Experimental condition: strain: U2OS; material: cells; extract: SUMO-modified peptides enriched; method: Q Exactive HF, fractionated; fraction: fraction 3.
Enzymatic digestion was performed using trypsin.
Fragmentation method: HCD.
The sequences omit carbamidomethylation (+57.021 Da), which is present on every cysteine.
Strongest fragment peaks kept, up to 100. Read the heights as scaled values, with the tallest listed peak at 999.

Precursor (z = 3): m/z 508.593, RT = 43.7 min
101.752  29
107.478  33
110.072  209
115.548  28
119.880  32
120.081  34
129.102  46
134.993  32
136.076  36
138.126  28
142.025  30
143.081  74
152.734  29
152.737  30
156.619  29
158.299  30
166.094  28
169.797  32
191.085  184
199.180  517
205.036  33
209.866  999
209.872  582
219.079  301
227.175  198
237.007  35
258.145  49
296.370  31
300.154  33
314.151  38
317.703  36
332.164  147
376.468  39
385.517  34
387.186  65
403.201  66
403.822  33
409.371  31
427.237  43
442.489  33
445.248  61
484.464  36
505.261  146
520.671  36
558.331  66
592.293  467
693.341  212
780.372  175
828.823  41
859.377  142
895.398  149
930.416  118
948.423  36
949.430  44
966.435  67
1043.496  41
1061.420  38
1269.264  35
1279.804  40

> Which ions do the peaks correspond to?
199.180 a2 | 592.293 y5 | 693.341 y6 | 227.175 b2 | 780.372 y7 | 895.398 y8 | 332.164 int. LSM | 505.261 y4 | 966.435 y9 | 558.331 b5 | 403.201 int. SMLA | 387.186 y3-NH3 | 445.248 b4 | 258.145 y2-H2O | 129.102 y1-H2O | 427.237 b4-H2O | 314.151 int. LSM-H2O | 948.423 y9-H2O | 300.154 int. LAD

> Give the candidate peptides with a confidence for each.
ILSMLADSTSTQEK (0.99)

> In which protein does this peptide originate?
Zinc finger protein 318 (ZNF318, Q5VUA4), residues 510 to 523.

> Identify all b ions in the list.
b2, b4 and b5.

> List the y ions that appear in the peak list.
y4, y5, y6, y7, y8 and y9.

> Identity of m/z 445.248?
That's b4 at m/z 445.248, in other words the first 4 residues (ILSM), charge 1+.